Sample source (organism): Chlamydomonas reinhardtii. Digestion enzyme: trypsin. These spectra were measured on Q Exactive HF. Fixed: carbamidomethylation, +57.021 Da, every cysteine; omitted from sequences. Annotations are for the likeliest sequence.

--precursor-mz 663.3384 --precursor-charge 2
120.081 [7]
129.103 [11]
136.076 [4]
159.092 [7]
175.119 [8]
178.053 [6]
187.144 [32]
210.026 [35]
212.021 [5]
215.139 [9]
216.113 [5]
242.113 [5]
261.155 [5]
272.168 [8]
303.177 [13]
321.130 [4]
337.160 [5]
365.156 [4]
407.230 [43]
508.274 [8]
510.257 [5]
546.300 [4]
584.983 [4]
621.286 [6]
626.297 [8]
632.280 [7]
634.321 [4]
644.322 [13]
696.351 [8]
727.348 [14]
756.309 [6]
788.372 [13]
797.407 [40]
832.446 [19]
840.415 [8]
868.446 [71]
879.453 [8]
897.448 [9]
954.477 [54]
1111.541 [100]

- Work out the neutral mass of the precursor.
  Neutral mass = 2 × (m/z − 1.00728) = 1324.662 Da.

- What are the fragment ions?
  407.230 -> y3 +PYK, 508.274 -> y4 +T, 696.351 -> y6 +ST, 797.407 -> y7 +T, 868.446 -> y8 +A, 1111.541 -> y10 +GW, 215.139 -> b2 +TL, 129.103 -> y1-18, 187.144 -> a2, 136.076 -> imm. Y, 159.092 -> imm. W

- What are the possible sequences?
  TLGWATSTTPYK
Posterior probability: 99%

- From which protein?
  Uncharacterized protein (CHLRE_09g405500v5, A0A2K3DF70), residues 215 to 226.

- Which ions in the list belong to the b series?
  b2.